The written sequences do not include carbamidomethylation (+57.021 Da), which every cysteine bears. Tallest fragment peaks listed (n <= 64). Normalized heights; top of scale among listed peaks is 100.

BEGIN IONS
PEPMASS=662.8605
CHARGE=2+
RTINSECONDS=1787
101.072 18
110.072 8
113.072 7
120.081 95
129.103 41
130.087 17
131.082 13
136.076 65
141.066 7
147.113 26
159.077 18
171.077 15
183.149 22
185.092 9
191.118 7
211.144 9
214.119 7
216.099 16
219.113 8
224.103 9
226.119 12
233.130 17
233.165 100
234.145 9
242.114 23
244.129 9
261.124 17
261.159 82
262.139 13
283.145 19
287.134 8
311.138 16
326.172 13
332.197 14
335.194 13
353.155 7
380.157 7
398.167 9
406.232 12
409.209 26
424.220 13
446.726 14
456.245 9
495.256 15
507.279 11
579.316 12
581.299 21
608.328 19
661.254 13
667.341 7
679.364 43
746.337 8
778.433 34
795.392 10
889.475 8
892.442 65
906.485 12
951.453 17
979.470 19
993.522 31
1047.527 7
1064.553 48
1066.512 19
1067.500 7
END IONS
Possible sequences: {"LFASQVATTATSK": "99%"}
Mass error: +2.3 ppm
Matched intensity: 52%
Fragment assignments:
| m/z | ion |
|---|---|
| 147.11 | y1 |
| 234.15 | y2 |
| 335.19 | y3 |
| 406.23 | y4 |
| 507.28 | y5 |
| 608.33 | y6 |
| 679.36 | y7 |
| 778.43 | y8 |
| 906.49 | y9 |
| 993.52 | y10 |
| 1064.55 | y11 |
| 261.16 | b2 |
| 332.20 | b3 |
| 129.10 | y1-H2O |
| 130.09 | y1-NH3 |
| 889.48 | y9-NH3 |
| 1047.53 | y11-NH3 |
| 233.17 | a2 |
| 191.12 | int FA-CO |
| 216.10 | int SQ |
| 219.11 | int FA |
| 287.13 | int ASQ |
| 101.07 | Q immonium |
| 120.08 | F immonium |
Probable second peptide in the scan: GTTSSPDTGIFDK, charge 2, m/z 663.31; its peaks: b2 159.08, y2 262.14, y3 409.21, y5 579.32, y7 795.39, y8 892.44, y9 979.47, y10 1066.51

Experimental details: Protease: trypsin. Note that fragmentation was by HCD.